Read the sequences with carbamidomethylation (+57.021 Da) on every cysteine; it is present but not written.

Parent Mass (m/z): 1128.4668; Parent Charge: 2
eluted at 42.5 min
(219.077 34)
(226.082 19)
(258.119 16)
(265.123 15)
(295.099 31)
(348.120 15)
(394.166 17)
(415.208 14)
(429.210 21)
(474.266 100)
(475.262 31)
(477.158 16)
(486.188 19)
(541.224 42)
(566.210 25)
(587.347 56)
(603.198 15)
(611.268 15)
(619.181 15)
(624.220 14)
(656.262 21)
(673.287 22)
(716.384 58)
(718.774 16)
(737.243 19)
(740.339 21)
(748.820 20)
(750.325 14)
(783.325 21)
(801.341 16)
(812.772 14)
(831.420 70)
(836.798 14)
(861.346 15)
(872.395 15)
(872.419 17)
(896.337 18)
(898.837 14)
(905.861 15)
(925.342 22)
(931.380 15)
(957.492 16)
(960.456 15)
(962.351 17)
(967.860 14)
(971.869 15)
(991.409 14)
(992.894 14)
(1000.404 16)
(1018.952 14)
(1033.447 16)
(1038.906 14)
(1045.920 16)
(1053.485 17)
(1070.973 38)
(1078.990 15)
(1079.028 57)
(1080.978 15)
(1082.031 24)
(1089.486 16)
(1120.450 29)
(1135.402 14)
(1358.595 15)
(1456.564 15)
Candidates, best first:
1. SNLNENQAS[+79.9663]EEEDELGELR (prob. 90%)
Chemical formula: C86H139N26O43P
Theoretical neutral mass: 2254.9227 Da
Share of listed intensity explained: 33%
Cleavages seen: 8 of 18
Protein: Protein phosphatase 1 regulatory subunit 1B (PPP1R1B, Q9UD71)
Protein positions: 94-112
Taxon: Homo sapiens
Neutral mass: 2254.919 Da
Specificity: one end was not made by the enzyme
Order not shown by the fragments: S1-N4, E5-Q7, A8-E10, G16-R19
Matched peaks: 429.21: b(4); 474.27: y(4); 486.19: internal NENQ; 541.22: b(5)-NH3; 587.35: y(5); 716.38: y(6); 783.33: b(7)-NH3; 831.42: y(7); 905.86: y(15)-NH3++; 960.46: y(8); 1089.49: y(9); 1358.60: y(12)-H3PO4; 1456.56: y(12)

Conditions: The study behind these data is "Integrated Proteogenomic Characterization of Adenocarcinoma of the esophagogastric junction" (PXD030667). Organism of origin: Homo sapiens. Proteins were proteolysed with trypsin. The measurements were made on autoflex.